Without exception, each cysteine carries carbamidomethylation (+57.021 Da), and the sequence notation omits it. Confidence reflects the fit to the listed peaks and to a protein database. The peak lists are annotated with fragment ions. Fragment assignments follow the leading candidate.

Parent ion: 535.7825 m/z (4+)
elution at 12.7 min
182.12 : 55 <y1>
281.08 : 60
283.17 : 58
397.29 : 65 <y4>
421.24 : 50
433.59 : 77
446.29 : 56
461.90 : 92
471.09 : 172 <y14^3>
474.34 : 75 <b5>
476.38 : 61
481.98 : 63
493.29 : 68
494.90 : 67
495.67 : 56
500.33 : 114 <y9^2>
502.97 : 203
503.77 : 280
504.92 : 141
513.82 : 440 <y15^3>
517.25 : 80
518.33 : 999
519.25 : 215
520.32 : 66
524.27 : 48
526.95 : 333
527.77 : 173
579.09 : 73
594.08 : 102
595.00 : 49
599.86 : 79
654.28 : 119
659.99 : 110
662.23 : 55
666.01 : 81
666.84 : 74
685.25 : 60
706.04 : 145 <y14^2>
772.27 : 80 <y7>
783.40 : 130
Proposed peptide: SGSELKKPGASVKVSCKASGY
Estimated confidence: 99%
Formula: C91H154N26O31S | Error: +0.7 ppm | Intensity explained: 22% | Cleavages seen: 7 of 20 | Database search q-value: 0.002 | Protein: Immunoglobulin heavy variable 7-4-1 (IGHV7-4-1, A0A0J9YVY3) | Protein's organism: Homo sapiens | Cleavage: one end was not made by the enzyme

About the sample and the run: The sample originates from Homo sapiens. Digested with chymotrypsin. Fragmented using CID. MS2 resolution: low (0.5 m/z tolerance).